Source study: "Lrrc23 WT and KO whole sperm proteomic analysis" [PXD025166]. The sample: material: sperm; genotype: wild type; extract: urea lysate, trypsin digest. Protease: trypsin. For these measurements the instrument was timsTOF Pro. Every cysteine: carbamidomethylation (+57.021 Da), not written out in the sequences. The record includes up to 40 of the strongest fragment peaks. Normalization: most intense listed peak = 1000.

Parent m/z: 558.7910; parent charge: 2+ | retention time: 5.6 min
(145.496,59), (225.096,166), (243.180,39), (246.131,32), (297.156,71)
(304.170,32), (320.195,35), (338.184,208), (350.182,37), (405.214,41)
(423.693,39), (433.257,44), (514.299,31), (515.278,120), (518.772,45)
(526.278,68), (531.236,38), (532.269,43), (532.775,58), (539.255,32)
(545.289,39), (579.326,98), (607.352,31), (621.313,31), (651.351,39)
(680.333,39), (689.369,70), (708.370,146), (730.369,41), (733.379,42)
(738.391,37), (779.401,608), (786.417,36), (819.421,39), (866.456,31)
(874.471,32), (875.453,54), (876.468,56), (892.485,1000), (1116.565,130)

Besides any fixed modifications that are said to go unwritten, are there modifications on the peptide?
No.

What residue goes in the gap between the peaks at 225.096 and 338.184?
Spacing 113.088 -> leucine or isoleucine (L/I), residue mass 113.084.

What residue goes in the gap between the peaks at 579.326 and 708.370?
The match is glutamate (E): gap 129.044, residue mass 129.043.

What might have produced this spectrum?
SHLAEEFKR
Conf.: 99%

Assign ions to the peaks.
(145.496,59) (unknown), (225.096,166) (b2), (243.180,39) (unknown), (246.131,32) (unknown), (297.156,71) (unknown)
(304.170,32) (unknown), (320.195,35) (unknown), (338.184,208) (b3), (350.182,37) (unknown), (405.214,41) (internal EFK)
(423.693,39) (unknown), (433.257,44) (y3-NH3), (514.299,31) (unknown), (515.278,120) (y8++), (518.772,45) (unknown)
(526.278,68) (unknown), (531.236,38) (unknown), (532.269,43) (unknown), (532.775,58) (unknown), (539.255,32) (unknown)
(545.289,39) (unknown), (579.326,98) (y4), (607.352,31) (unknown), (621.313,31) (unknown), (651.351,39) (unknown)
(680.333,39) (unknown), (689.369,70) (unknown), (708.370,146) (y5), (730.369,41) (unknown), (733.379,42) (unknown)
(738.391,37) (unknown), (779.401,608) (y6), (786.417,36) (unknown), (819.421,39) (unknown), (866.456,31) (unknown)
(874.471,32) (y7-H2O), (875.453,54) (y7-NH3), (876.468,56) (unknown), (892.485,1000) (y7), (1116.565,130) (unknown)

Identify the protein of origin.
Heat shock-related 70 kDa protein 2 (Hspa2, P17156), residues 242 to 250; it is shared, with other genes numbering 1.

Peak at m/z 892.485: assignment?
m/z 892.485, ion y7, the last 7 residues (LAEEFKR), charge 1+.